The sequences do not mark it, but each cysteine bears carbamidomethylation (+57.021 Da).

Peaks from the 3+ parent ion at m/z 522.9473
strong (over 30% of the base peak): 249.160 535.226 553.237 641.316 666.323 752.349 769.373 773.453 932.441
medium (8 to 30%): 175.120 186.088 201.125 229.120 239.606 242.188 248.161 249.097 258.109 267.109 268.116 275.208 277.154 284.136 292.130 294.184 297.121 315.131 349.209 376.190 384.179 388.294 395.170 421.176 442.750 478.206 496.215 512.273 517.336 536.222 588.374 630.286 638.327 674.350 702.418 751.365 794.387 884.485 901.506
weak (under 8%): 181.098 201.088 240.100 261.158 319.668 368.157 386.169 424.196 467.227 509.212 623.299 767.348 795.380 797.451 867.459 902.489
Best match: [Acetyl]-SHQTGIQANAELKK (very strong, 99%)
PTMs: acetylation on the N-terminus | Formula: C66H111N21O23 | Monoisotopic mass: 1565.8162 Da | Share of listed intensity explained: 42% | Cleavages seen: 11 of 13 | Protein match: Twinfilin (101740059, A0A8R2AQZ4) | Organism: Bombyx mori | Precursor neutral mass: 1565.820 Da | Order taken from the database: S1-H2
Ion assignments: b(4)-H2O^2 (239.606), b(4)-NH3^2 (240.100), b(2)-H2O (249.097), b(2) (267.109), b(5)-H2O^2 (268.116), y(2) (275.208), internal NAE-H2O (297.121), internal NAE (315.131), internal ANAE (386.169), y(3) (388.294), b(3) (395.170), internal HQTG (424.196), y(8)-NH3^2 (442.750), b(4)-H2O (478.206), b(4) (496.215), y(4) (517.336), b(5)-H2O (535.226), b(5) (553.237), y(5) (588.374), a(6) (638.327), b(6) (666.323), y(6) (702.418), y(7) (773.453), b(7) (794.387), y(8)-NH3 (884.485), y(8) (901.506)
Another precursor seems to contribute: LYQEYTTK [z=2] - y(2) (248.161), b(2) (277.154), y(3) (349.209), y(4) (512.273), y(5) (641.316), y(6) (769.373), y(7) (932.441)

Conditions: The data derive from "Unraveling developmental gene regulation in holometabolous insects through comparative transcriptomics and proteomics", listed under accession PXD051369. Taxon: Bombyx mori. Experimental condition: material: whole animal; time: pupa, day 3 post-pupation; stage: pupa. Proteins were cut into peptides with trypsin. Instrument = Orbitrap Exploris 480; fragmentation = HCD.